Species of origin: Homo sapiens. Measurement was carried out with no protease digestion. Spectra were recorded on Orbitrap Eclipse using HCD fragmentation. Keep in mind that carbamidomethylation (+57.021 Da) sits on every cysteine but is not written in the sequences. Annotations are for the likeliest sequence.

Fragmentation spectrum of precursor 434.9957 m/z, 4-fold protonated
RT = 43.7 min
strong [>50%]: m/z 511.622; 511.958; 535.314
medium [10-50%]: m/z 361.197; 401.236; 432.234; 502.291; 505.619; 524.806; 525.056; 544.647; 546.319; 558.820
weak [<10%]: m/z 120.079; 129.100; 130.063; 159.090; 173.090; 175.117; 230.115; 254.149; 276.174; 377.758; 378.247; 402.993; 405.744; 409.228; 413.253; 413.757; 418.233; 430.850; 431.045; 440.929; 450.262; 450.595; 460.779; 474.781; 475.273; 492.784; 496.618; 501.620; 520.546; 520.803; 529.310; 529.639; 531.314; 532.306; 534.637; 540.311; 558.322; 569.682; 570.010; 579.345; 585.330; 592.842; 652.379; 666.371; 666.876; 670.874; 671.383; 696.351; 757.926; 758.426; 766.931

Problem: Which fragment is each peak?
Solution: b4++ at 254.15; b7++ at 418.23; b8++ at 474.78; b10+++ at 401.24; b11+++ at 450.26; b13++ at 766.93; b13+++ at 511.62; b14+++ at 544.65; b7-H2O++ at 409.23; b10-NH3++ at 592.84; b11-NH3++ at 666.37; b13-H2O++ at 757.93; b13-NH3++ at 758.43; internal-HRQL at 535.31; imm F at 120.08; b11+++ iso1 at 450.60; b13+++ iso1 at 511.96; b11-NH3++ iso1 at 666.88

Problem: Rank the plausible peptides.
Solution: RGHRQLSLPRFPSVS
ID confidence: 0.90

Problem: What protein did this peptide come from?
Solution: Proline-rich protein 4 (PRR4, Q16378), residues 97 to 111.

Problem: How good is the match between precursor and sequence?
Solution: Taking 434.9971 as the calculated m/z, the error equals -3.3 ppm.

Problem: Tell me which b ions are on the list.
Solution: b4, b7, b8, b10, b11, b13 and b14.